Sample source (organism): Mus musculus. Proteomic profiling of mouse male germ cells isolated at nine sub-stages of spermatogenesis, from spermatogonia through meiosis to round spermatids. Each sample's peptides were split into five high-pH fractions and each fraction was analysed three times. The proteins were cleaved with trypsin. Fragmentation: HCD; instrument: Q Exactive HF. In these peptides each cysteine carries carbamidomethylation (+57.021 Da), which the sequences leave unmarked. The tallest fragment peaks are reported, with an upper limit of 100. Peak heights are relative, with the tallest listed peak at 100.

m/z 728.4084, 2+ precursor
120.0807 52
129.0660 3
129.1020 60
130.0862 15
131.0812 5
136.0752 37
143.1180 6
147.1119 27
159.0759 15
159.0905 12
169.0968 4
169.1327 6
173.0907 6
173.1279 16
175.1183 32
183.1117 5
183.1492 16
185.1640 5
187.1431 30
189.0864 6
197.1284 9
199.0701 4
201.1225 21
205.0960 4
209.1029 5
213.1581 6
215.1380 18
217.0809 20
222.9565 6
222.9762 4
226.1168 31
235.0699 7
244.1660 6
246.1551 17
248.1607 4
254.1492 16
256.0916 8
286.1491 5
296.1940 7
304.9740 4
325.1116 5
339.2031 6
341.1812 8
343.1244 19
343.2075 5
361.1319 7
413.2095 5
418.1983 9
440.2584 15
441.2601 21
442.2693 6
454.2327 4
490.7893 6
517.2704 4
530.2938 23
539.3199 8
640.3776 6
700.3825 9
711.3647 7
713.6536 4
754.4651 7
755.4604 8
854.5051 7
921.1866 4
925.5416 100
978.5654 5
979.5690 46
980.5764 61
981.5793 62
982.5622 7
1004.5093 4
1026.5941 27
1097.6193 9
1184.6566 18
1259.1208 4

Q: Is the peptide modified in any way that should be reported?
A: None to report.

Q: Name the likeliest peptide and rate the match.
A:
* ASLSATPVVLVGDRA (very strong)

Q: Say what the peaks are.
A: 131.0812 -> a2; 159.0759 -> b2; 244.1660 -> a3; 246.1551 -> y2; 254.1492 -> b3-H2O; 296.1940 -> internal PVV; 341.1812 -> b4-H2O; 418.1983 -> y4; 517.2704 -> y5; 925.5416 -> y9; 1026.5941 -> y10; 1097.6193 -> y11; 1184.6566 -> y12

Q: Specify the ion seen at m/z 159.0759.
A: mz=159.0759; ion=b2; description=the first 2 residues (AS), charge 1+

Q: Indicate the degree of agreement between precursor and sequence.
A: With a calculated m/z of 728.4119, the error comes to -4.8 ppm.